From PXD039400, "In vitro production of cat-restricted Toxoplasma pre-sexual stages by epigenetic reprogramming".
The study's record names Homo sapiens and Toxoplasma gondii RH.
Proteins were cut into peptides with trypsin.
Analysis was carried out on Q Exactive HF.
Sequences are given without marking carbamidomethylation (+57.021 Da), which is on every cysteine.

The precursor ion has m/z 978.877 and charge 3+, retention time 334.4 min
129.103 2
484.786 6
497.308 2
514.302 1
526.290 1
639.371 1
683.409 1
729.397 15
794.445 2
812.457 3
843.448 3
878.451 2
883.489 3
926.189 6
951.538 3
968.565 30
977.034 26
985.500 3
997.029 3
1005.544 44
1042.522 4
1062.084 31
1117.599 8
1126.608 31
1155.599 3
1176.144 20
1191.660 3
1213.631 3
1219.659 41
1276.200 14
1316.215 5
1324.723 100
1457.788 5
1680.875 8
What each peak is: 514.302 = y4, 968.565 = y8, 484.786 = y8++, 1457.788 = y12, 729.397 = y12++, 843.448 = y14++, 977.034 = y17++, 1005.544 = y18++, 1062.084 = y19++, 1126.608 = y20++, 1176.144 = y21++, 1219.659 = y22++, 1276.200 = y23++, 1324.723 = y24++, 883.489 = y24+++, 926.189 = y25+++, 497.308 = b5, 683.409 = b7, 812.457 = b8, 951.538 = y8-NH3, 1213.631 = y10-NH3, 997.029 = y18-NH3++, 1117.599 = y20-H2O++, 794.445 = b8-H2O, 526.290 = int. PLSVE, 639.371 = int. PLSVEL
ID: TGKPLSVELGPGLLDNIFDGIQRPLER
Confidence in the match: very high, 99%
Mods: none
Calculated mass: 2933.5975 Da
Share of listed intensity explained: 93%
Bond coverage: 13 of 26
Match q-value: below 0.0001
Protein match: H(+)-transporting two-sector ATPase (BN1205_077490, B6KAW0)
Location: 80-106
Measured neutral mass: 2933.609 Da
Order not fixed by the main ion series: T1-G2, P11-L13, L14-D15, N16-D19, G20-R23, P24-R27